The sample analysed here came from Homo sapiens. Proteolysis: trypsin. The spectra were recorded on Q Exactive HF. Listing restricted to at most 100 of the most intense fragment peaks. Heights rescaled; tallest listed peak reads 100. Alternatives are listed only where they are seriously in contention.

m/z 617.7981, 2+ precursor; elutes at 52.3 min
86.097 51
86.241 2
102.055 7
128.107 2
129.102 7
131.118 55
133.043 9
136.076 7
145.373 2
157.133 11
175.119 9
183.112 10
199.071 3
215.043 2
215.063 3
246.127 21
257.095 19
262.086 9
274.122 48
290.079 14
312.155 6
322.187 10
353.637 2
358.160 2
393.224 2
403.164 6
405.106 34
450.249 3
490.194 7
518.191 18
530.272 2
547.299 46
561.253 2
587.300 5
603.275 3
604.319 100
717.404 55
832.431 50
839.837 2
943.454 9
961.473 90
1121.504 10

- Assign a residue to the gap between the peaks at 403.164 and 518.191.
  Taking the difference yields 115.027, in agreement with aspartate (D), residue mass 115.027.

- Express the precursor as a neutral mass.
  1233.582 Da; that is (m/z − 1.00728) times 2.

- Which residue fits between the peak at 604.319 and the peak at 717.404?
  That is a gap of 113.085, so it matches leucine or isoleucine (L/I) (residue mass 113.084).

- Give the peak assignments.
  175.119 [y1 +R], 322.187 [y2 +F], 393.224 [y3 +A], 450.249 [y4 +G], 547.299 [y5 +P], 604.319 [y6 +G], 717.404 [y7 +L], 832.431 [y8 +D], 961.473 [y9 +Q(+0.98)], 1121.504 [y10 +C(+57.02)], 561.253 [y10^2+], 274.122 [b2 +LC(+57.02)], 403.164 [b3 +Q(+0.98)], 518.191 [b4 +D], 530.272 [y5-NH3], 943.454 [y9-H2O], 246.127 [a2], 490.194 [a4], 262.086 [C(+57.02)Q(+0.98)-CO internal], 290.079 [C(+57.02)Q(+0.98) internal], 358.160 [Q(+0.98)DL internal], 405.106 [C(+57.02)Q(+0.98)D internal], 86.097 [imm L/I], 133.043 [imm C(cam)]

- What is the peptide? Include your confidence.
  LC(+57.02)Q(+0.98)DLGPGAFR 0.99

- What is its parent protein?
  Alpha-2-antiplasmin (SERPINF2, P08697), residues 151 to 161.